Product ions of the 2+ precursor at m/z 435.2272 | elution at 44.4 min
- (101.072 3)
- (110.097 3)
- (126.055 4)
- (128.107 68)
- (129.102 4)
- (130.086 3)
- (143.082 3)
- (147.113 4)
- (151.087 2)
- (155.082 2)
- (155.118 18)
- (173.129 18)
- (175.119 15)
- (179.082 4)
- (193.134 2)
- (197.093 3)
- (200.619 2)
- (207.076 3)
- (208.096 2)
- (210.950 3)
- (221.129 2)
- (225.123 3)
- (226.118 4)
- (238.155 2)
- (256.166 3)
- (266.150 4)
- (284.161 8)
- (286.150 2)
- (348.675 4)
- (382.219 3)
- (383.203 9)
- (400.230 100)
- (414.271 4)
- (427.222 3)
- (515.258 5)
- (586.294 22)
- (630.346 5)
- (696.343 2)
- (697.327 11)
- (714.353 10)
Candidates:
- [Acetyl]-LQADPQR (very likely)
Modifications: acetylation on the N-terminus
Molecular formula: C36H60N12O13
Intensity explained: 73%
Cleavages seen: 5 of 6
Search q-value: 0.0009
Source protein: Alpha-galactosidase A (GLA, P06280)
Protein positions: 106-112
Species: Homo sapiens
Fragment annotation: 400.230 (y3); 128.107 (a1); 586.294 (y5); 175.119 (y1); 697.327 (y6-NH3); 714.353 (y6); 383.203 (y3-NH3); 284.161 (b2); 515.258 (y4); 348.675 (y6-H2O^2+); 266.150 (b2-H2O); 226.118 (internal PQ); 101.072 (Imm-Q); 256.166 (a2); 382.219 (y3-H2O); 286.150 (y2-NH3); 696.343 (y6-H2O)

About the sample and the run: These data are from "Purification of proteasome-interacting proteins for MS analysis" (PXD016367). Source species: Homo sapiens. enzyme=trypsin. Run on Q Exactive, fragmented with HCD.